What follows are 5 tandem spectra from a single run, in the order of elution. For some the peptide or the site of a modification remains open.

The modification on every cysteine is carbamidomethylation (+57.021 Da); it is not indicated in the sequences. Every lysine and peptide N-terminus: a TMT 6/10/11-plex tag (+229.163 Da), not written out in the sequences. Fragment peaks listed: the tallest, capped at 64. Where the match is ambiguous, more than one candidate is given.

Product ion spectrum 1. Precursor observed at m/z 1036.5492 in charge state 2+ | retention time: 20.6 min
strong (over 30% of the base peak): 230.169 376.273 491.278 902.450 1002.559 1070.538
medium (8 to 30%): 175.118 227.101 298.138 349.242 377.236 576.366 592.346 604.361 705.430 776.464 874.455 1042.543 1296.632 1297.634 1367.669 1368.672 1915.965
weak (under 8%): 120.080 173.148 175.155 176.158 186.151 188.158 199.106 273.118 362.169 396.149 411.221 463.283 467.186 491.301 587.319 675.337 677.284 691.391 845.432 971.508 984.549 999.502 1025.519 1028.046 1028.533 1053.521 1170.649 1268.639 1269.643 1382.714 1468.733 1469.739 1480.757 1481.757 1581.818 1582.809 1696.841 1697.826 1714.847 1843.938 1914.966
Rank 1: FNISN[Ammonia-loss]GGPAPEAITDK, more likely than not
Identified fragments: y1 = 376.273 | y2 = 491.301 | y3 = 592.346 | y4 = 705.430 | y5 = 776.464 | y7 = 1002.559 | y9 = 1170.649 | y13 = 1468.733 | b1 = 377.236 | b2 = 491.278 | b3 = 604.361 | b4 = 691.391 | b6 = 845.432 | b7 = 902.450 | b8 = 999.502 | b9 = 1070.538 | b11 = 1296.632 | b12 = 1367.669 | b13 = 1480.757 | y7-H2O = 984.549 | b9-NH3 = 1053.521 | a1 = 349.242 | a2 = 463.283 | a3 = 576.366 | a7 = 874.455 | a8 = 971.508 | a9 = 1042.543 | a11 = 1268.639 | PE-CO internal = 199.106 | PE internal = 227.101 | ISN[Ammonia-loss] internal = 298.138 | PEAI internal = 411.221 | imm(F) = 120.080 | cleaved tag = 230.169 | a11+i = 1269.643 | b11+i = 1297.634 | b12+i = 1368.672 | y13+i = 1469.739 | b13+i = 1481.757

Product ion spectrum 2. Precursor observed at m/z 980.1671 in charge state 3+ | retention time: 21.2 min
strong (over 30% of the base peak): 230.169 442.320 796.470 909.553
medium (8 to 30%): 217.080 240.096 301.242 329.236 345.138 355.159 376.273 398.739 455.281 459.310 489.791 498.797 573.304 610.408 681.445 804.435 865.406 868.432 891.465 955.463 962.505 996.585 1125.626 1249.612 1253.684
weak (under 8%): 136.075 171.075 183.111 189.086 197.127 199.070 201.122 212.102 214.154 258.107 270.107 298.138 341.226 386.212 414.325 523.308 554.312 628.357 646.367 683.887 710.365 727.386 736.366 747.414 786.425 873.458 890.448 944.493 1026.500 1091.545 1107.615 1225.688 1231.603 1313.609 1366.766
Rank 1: VIPAADLSEQISTAGTEASGTGNM[Dioxidation]K, highly likely
Theoretical neutral mass: 2937.5007 Da | Matched intensity: 69% | Order not shown by the fragments: P3-A4, S12-A14, G15-E17, G20-T21, G22-M24
Identified fragments: y1 = 376.273 | y4 = 710.365 | y6 = 868.432 | y7 = 955.463 | y8 = 1026.500 | y11 = 1313.609 | b1 = 329.236 | b2 = 442.320 | b4 = 610.408 | b5 = 681.445 | b6 = 796.470 | b7 = 909.553 | b8 = 996.585 | b9 = 1125.626 | b10 = 1253.684 | b11 = 1366.766 | b9-H2O = 1107.615 | a1 = 301.242 | a2 = 414.325 | a10 = 1225.688 | ST-H2O internal = 171.075 | LS-H2O internal = 183.111 | ST internal = 189.086 | SE-H2O internal = 199.070 | LS internal = 201.122 | SE internal = 217.080 | EQ-H2O internal = 240.096 | EQ internal = 258.107 | SEQ internal = 345.138 | PAAD internal = 355.159 | cleaved tag = 230.169

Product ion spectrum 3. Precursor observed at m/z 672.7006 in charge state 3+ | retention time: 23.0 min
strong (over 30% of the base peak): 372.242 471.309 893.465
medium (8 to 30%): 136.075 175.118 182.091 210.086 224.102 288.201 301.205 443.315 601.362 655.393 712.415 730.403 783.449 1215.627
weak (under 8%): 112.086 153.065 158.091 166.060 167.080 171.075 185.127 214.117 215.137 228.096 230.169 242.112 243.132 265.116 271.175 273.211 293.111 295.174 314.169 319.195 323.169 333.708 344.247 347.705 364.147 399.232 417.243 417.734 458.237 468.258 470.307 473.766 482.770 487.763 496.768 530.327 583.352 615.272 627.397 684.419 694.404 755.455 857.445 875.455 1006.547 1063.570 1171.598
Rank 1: not identified

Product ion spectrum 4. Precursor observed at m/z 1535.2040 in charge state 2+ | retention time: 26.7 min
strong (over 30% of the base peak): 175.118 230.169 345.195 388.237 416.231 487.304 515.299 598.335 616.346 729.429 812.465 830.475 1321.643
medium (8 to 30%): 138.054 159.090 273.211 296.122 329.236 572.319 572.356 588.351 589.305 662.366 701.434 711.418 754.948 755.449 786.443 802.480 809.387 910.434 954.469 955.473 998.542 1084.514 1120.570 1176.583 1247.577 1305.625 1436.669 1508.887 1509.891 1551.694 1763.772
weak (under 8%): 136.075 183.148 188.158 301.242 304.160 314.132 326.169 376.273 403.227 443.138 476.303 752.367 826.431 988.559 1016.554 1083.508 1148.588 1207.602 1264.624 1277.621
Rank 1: DAVTLTWCEPDDDGGSPITGYWVER via the M+1 peak, almost certain
Theoretical neutral mass: 3067.4072 Da | Matched intensity: 79% | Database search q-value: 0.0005 | Order not shown by the fragments: P10-D11, P17-I18
Identified fragments: y1 = 175.118 | y2 = 304.160 | y3 = 403.227 | y4 = 589.305 | y5 = 752.367 | y6 = 809.387 | y7 = 910.434 | y9 = 1120.570 | y10 = 1207.602 | y11 = 1264.624 | y12 = 1321.643 | y13 = 1436.669 | y14 = 1551.694 | y16 = 1763.772 | b1 = 345.195 | b2 = 416.231 | b3 = 515.299 | b4 = 616.346 | b5 = 729.429 | b6 = 830.475 | b7 = 1016.554 | b8 = 1176.583 | b9 = 1305.625 | b4-H2O = 598.335 | b5-H2O = 711.418 | b6-H2O = 812.465 | b7-H2O = 998.542 | a2 = 388.237 | a3 = 487.304 | a4 = 588.351 | a5 = 701.434 | a6 = 802.480 | a7 = 988.559 | a8 = 1148.588 | PDDD internal = 443.138 | imm(Y) = 136.075 | imm(W) = 159.090 | cleaved tag = 230.169

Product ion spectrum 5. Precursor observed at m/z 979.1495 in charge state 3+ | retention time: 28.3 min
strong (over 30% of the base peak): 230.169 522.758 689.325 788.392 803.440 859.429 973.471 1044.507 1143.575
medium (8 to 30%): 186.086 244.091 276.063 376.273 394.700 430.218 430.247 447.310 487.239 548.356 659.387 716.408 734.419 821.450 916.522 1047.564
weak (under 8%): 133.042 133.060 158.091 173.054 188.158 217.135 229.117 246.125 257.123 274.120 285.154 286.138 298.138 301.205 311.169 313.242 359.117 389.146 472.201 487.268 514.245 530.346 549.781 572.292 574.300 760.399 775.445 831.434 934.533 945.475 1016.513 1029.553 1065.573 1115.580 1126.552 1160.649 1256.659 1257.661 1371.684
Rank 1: not identified

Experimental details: They suggest casein labelled with tandem mass tags (TMT) and measured in four runs, possibly as a method or standard test. The proteins had been digested by trypsin. Spectra were acquired by HCD fragmentation.